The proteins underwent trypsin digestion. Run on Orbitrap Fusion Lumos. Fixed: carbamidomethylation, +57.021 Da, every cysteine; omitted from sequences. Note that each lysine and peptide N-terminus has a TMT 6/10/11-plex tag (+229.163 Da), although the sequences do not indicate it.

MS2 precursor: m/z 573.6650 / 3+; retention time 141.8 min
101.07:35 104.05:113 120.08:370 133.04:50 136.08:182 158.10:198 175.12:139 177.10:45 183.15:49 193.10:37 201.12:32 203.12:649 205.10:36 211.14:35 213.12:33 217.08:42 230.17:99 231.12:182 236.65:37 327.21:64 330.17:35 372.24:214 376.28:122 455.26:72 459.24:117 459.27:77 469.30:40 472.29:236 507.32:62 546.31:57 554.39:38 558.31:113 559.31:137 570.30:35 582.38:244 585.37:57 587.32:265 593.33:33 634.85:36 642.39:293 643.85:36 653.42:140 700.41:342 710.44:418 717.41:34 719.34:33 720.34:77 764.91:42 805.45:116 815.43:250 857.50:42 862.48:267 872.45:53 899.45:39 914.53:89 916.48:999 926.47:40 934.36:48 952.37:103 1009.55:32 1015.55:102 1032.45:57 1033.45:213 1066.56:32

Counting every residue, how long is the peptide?
15 residues in total.

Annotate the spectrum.
mz,ion
175.12,y1 +R
472.29,y4 +PIS
236.65,y4²⁺
585.37,y5 +L
642.39,y6 +G
805.45,y7 +Y
862.48,y8 +G
1009.55,y9 +F
1066.56,y10 +G
372.24,b2 +AA
469.30,b3 +P
582.38,b4 +L
653.42,b5 +A
710.44,b6 +G
857.50,b7 +F
914.53,b8 +G
455.26,y4-NH3
554.39,a4
120.08,immonium F
136.08,immonium Y
230.17,tag ion

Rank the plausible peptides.
1. AAPLAGFGYGLPISR (prob. 99%)

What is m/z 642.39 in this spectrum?
For m/z 642.39, the assignment is y6: the last 6 residues (GLPISR), charge 1+.

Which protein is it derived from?
Protein-serine/threonine kinase (PDK3, A0ABI7YB08), residues 318 to 332.